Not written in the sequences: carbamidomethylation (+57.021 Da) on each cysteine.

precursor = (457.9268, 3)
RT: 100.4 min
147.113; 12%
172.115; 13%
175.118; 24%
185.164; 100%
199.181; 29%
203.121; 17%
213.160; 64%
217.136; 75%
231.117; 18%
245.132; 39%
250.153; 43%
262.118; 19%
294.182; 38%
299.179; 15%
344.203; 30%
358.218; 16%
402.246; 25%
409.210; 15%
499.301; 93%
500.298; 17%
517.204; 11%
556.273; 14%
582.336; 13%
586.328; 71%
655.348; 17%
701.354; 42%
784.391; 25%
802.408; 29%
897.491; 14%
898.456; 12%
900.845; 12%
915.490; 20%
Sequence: LVMLLTDSPNIR, probability 99%
Formula: C60H106N16O18S
Calculated mass: 1370.7592 Da
Precursor mass error: -0.4 ppm
Taxon: Cupriavidus metallidurans
Measured neutral mass: 1370.759 Da
Fragment assignments: y1 175.118 | a2 185.164 | internal VM-28 203.121 | b2 213.160 | internal ML-28 217.136 | internal VM 231.117 | internal ML 245.132 | y4^2 250.153 | b3 344.203 | internal MLL 358.218 | y3 402.246 | y4 499.301 | y5 586.328 | y6 701.354 | y7-18 784.391 | y7 802.408 | y8-18 897.491 | y8-17 898.456 | y8 915.490

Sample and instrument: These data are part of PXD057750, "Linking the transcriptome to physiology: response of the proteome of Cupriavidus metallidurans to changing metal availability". Species: Cupriavidus metallidurans CH34. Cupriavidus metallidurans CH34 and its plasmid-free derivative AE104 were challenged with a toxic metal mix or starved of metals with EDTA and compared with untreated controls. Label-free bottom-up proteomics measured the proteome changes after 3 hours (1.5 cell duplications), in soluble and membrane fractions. The sample: medium: Tris-buffered mineral salt medium with sodium gluconate. Cleaved with trypsin. Spectra were acquired by HCD fragmentation; the instrument was Orbitrap Exploris 480.